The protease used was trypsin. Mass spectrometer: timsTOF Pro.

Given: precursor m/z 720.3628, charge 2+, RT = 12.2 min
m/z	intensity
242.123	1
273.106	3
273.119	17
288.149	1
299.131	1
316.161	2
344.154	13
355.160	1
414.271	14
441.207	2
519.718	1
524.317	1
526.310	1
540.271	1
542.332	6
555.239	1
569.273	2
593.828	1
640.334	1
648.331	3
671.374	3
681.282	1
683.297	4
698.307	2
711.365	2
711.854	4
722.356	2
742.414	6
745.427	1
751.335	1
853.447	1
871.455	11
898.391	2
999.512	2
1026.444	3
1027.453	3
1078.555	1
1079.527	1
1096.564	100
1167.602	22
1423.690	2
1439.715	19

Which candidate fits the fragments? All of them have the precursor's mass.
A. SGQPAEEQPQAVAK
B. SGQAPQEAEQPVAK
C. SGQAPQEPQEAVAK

B, namely SGQAPQEAEQPVAK. Matches among the b and y ions: 5 for A, 16 for B and 11 for C.

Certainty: very high, 99%
What each peak is:
1096.564: y10
1167.602: y11
1439.715: prec
273.119: b3
414.271: y4
344.154: b4
871.455: y8
542.332: y5
742.414: y7
711.854: prec-NH3^2
683.297: internal PQEAEQ
671.374: y6
1027.453: b10 13C
1026.444: b10
648.331: y12^2
999.512: y9
698.307: b7
569.273: b6
898.391: b9
316.161: a4
711.365: prec-H2O^2
441.207: b5
751.335: b8-H2O
853.447: y8-H2O
1078.555: y10-H2O
555.239: internal PQEAE
1079.527: y10-NH3
355.160: internal PQE
540.271: y10-NH3^2
681.282: b7-NH3